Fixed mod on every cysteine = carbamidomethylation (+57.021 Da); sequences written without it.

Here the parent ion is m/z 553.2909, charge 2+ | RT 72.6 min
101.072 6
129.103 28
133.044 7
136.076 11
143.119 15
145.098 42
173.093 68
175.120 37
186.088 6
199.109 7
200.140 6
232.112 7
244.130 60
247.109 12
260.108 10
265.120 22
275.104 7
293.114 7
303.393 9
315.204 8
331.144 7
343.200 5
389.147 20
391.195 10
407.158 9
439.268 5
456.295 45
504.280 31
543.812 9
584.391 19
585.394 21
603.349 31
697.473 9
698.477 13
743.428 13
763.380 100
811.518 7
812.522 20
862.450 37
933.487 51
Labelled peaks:
* 175.120 = y1 +R
* 391.195 = y3 +TD
* 504.280 = y4 +I
* 603.349 = y5 +V
* 763.380 = y6 +C
* 862.450 = y7 +V
* 933.487 = y8 +A
* 173.093 = b2 +TA
* 244.130 = b3 +A
* 343.200 = b4 +V
* 145.098 = a2
* 315.204 = a4
* 232.112 = VC-28 internal
* 260.108 = VC internal
* 331.144 = AVC internal
* 133.044 = immonium C(cam)
Suggested sequence: TAAVCVITDR (very high)
Mods: only the fixed ones
Theoretical neutral mass: 1104.5597 Da
Precursor mass error: +6.8 ppm
Explained intensity: 61%
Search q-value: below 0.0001
Species: Drosophila melanogaster
Order not fixed by the main ion series: T1-A2, T8-D9

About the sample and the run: Material from Drosophila melanogaster was analysed. enzyme=trypsin. MS2 fragmentation method: HCD.